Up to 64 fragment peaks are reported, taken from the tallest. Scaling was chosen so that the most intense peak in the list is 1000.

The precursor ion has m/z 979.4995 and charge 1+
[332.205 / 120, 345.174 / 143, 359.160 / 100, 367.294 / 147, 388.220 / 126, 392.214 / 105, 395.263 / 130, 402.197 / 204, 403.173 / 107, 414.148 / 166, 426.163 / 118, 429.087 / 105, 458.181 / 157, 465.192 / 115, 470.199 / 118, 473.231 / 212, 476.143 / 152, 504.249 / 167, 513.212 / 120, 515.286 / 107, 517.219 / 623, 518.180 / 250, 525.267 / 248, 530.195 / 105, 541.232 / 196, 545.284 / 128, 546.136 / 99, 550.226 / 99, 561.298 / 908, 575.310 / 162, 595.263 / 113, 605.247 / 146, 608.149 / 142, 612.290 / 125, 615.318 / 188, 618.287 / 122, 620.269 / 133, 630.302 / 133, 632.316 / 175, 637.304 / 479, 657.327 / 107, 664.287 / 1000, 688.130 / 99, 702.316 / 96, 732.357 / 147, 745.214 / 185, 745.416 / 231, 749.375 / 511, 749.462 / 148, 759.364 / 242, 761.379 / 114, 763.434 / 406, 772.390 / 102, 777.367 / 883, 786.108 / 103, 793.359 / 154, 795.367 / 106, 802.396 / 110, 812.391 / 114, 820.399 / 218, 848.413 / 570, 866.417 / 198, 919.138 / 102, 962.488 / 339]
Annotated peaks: y_7 (763.434), b_3 +SEK (345.174), b_4 +G (402.197), b_5 +D (517.219), b_6 +F (664.287), b_7 +I (777.367), b_8 +A (848.413), y_7-H2O (745.416), b_7-H2O (759.364), a_7 (749.375), p-NH3 (962.488)
Peptide candidates:
  SEKGDFIAL, probability 0.99
Modified residues: none
Chemical formula: C44H70N10O15
Theoretical neutral mass: 978.5022 Da
Cleavages seen: 7 of 8
Protein match: Hexokinase-1 (HK1, P19367)
Location: 75-83
Observed mass: 978.492 Da
Stretches of unproven order: S1-E2

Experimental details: The sample analysed here came from Homo sapiens. Conditions of this sample: material: pleural effusion cells; clinical group: epithelioid malignant pleural mesothelioma; extract: HLA class I peptides (W6/32 immunoprecipitation). Measurement was carried out with no protease digestion. Source instrument: Bruker Daltonics timsTOF series.